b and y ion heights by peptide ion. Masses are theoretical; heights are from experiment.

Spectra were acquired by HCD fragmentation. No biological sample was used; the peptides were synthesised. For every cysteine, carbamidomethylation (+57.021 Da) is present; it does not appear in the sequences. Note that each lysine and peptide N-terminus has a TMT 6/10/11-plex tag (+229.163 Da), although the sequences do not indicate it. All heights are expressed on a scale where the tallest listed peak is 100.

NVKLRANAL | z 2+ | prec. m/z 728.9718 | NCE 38
132.1019; 5 = y(1)
203.1390; 6 = y(2)
344.2131; 100 = b(1)
443.2816; 40 = b(2)
457.3154; 14 = b(4)++
507.8347; 11 = y(7)++
535.3660; 79 = b(5)++
544.3202; 34 = y(5)
557.3689; 28 = y(8)++
570.8845; 30 = b(6)++
627.9059; 76 = b(7)++
657.4042; 32 = y(6)
663.4245; 53 = b(8)++
800.5394; 26 = b(3)
913.6235; 14 = b(4)
1014.6621; 45 = y(7)
1113.7306; 40 = y(8)

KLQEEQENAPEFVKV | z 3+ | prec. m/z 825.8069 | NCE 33
294.2177; 3 = b(1)++
350.7597; 3 = b(2)++
414.7890; 9 = b(3)++
474.2918; 18 = y(6)++
475.3441; 29 = y(2)
479.3103; 14 = b(4)++
509.8104; 2 = y(7)++
543.8316; 24 = b(5)++
574.4125; 16 = y(3)
587.4281; 6 = b(1)
607.8609; 31 = b(6)++
672.3822; 49 = b(7)++
700.5121; 3 = b(2)
721.4810; 21 = y(4)
729.4036; 100 = b(8)++
764.9222; 68 = b(9)++
813.4486; 1 = b(10)++
828.5707; 3 = b(3)
850.5236; 11 = y(5)
877.9699; 6 = b(11)++
947.5764; 64 = y(6)
951.5041; 3 = b(12)++
957.6133; 4 = b(4)
1001.0383; 2 = b(13)++
1018.6135; 9 = y(7)
1086.6559; 5 = b(5)
1132.6564; 7 = y(8)
1214.7145; 2 = b(6)
1261.6990; 3 = y(9)
1343.7571; 2 = b(7)
1389.7576; 1 = y(10)
1457.8000; 4 = b(8)
1528.8372; 4 = b(9)

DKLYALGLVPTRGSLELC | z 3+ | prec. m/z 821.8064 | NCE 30
179.0485; 41 = y(1)
292.1326; 18 = y(2)
345.1971; 7 = b(1)
351.7312; 2 = b(2)++
408.2732; 11 = b(3)++
489.8049; 29 = b(4)++
516.7607; 10 = y(9)++
525.3234; 53 = b(5)++
566.2950; 2 = y(10)++
581.8654; 54 = b(6)++
610.3762; 63 = b(7)++
666.9182; 94 = b(8)++
702.4550; 6 = b(2)
716.4524; 100 = b(9)++
893.5532; 3 = b(12)++
965.5800; 4 = b(14)++
1022.1219; 5 = b(15)++
1032.5143; 72 = y(9)
1049.6395; 3 = b(5)
1060.1110; 6 = y(17)++
1086.6433; 35 = b(16)++
1131.5826; 13 = y(10)
1143.1853; 21 = b(17)++
1162.7236; 2 = b(6)
1219.7451; 2 = b(7)
1244.6667; 5 = y(11)
1301.6882; 17 = y(12)
1332.8291; 4 = b(8)
1414.7722; 8 = y(13)
1431.8976; 3 = b(9)
1485.8093; 3 = y(14)